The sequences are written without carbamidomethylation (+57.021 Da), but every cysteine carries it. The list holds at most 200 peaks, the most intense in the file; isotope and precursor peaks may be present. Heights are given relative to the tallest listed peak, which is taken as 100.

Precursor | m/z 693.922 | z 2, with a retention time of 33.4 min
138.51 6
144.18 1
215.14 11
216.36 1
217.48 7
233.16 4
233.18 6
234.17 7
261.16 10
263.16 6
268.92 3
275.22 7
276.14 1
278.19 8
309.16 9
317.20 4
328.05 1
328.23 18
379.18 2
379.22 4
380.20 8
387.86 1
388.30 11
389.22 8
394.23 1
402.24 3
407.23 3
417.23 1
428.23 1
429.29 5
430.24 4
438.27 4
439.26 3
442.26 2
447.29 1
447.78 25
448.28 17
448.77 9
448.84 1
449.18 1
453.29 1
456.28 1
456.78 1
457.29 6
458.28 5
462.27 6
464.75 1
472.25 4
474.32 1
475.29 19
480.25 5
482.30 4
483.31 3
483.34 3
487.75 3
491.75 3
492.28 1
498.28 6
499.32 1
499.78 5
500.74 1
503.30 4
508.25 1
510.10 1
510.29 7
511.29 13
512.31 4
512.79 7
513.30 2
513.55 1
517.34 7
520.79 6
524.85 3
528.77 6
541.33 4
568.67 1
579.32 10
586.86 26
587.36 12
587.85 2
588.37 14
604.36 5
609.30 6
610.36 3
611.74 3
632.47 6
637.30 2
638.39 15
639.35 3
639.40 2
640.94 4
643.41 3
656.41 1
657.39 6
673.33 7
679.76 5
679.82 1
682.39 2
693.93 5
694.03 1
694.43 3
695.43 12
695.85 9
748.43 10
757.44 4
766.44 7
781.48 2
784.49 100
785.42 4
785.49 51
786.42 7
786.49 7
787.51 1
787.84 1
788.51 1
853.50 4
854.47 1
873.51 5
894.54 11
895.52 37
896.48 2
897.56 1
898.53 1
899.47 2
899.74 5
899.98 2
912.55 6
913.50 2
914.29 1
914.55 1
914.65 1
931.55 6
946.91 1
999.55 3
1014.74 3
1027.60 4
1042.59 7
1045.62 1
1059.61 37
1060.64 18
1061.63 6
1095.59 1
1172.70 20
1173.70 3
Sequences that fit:
  TLLFQPVAELKK 0.99
Bonds covered: 7 of 11 | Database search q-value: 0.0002 | Neutral mass: 1385.829 Da | Stretches of unproven order: T1-L2, P6-V7, L10-K12
Matched peaks: internal LF-CO at 233.16; internal LF at 261.16; internal FQ at 276.14; b3 at 328.23; y3 at 388.30; internal LFQ at 389.22; y8-H2O++ at 447.78; y8-H2O++ M+1 at 448.28; y8++ at 456.78; b4-H2O at 457.29; b4 at 475.29; y4-H2O at 499.32; internal PVAEL at 510.29; y4 at 517.34; y10++ at 586.86; y5 at 588.37; internal PVAELK at 638.39; internal PVAELK M+1 at 639.40; b6-H2O at 682.39; y7 at 784.49; y7 M+1 at 785.49; y7 M+2 at 786.49; y8-H2O at 894.54; y8-NH3 at 895.52; y8 at 912.55; b9 at 999.55; y9-NH3 at 1042.59; y9 at 1059.61; y10 at 1172.70; y10 M+1 at 1173.70

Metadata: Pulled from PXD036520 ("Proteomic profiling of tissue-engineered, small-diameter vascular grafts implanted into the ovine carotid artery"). Taxon: Ovis aries. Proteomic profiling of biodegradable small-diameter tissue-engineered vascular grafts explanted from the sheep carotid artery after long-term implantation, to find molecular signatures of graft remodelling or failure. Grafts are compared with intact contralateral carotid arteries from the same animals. The proteins were cleaved with trypsin. Instrument = timsTOF Pro.